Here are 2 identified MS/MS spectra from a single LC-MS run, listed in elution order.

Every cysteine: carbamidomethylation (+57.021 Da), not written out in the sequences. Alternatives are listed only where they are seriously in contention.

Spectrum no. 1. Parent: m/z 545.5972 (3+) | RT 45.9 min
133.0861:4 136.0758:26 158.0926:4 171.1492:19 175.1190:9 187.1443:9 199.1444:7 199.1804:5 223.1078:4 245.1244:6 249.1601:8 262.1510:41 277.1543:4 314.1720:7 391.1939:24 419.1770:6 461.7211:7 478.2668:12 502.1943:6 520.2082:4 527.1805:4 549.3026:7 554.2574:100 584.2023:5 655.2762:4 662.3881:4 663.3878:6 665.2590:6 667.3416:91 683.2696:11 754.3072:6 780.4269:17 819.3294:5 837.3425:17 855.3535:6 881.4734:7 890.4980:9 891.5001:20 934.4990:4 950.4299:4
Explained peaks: 136.0758 (immonium Y); 158.0926 (y1-NH3); 175.1190 (y1); 223.1078 (a2); 245.1244 (y2-NH3); 249.1601 (internal-LY-CO); 262.1510 (y2); 277.1543 (internal-LY); 391.1939 (y3); 527.1805 (b4); 554.2574 (y4); 584.2023 (b5); 655.2762 (a6); 665.2590 (b6-H2O); 667.3416 (y5); 683.2696 (b6); 754.3072 (b7); 780.4269 (y6); 837.3425 (b8-H2O); 855.3535 (b8); 881.4734 (y7); 934.4990 (y8-H2O); 950.4299 (b9-H2O)
Best hit: YSM[Oxidation]EGVATILYESR
Confidence in the match: very high

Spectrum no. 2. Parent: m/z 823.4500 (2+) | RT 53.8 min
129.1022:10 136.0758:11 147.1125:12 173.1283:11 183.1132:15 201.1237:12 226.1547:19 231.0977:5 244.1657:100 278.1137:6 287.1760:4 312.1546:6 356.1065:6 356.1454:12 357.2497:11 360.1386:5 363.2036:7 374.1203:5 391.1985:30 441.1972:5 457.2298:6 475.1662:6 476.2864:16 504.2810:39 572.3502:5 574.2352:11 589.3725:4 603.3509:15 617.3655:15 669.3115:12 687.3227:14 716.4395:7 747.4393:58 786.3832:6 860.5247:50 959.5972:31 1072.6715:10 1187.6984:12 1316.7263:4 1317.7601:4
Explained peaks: 129.1022 (y1-H2O); 136.0758 (immonium Y); 147.1125 (y1); 173.1283 (a2); 183.1132 (b2-H2O); 201.1237 (b2); 226.1547 (y2-H2O); 231.0977 (internal-TQ[Deamidated]); 244.1657 (y2); 278.1137 (internal-GGY); 312.1546 (b3-H2O); 356.1065 (internal-Q[Deamidated]ED-H2O); 357.2497 (y3); 360.1386 (internal-TQ[Deamidated]E); 374.1203 (internal-Q[Deamidated]ED); 391.1985 (internal-IGGY); 441.1972 (b4-H2O); 457.2298 (internal-EDLV); 475.1662 (internal-TQ[Deamidated]ED); 574.2352 (b5); 669.3115 (b6-H2O); 687.3227 (b6); 747.4393 (y7); 786.3832 (b7); 860.5247 (y8); 959.5972 (y9); 1072.6715 (y10); 1187.6984 (y11)
Best hit: VTQ[Deamidated]EDLVIGGYLIPK
Confidence in the match: high

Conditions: The sample was obtained from Homo sapiens. The digesting enzyme was trypsin. The peptide ions were fragmented by HCD.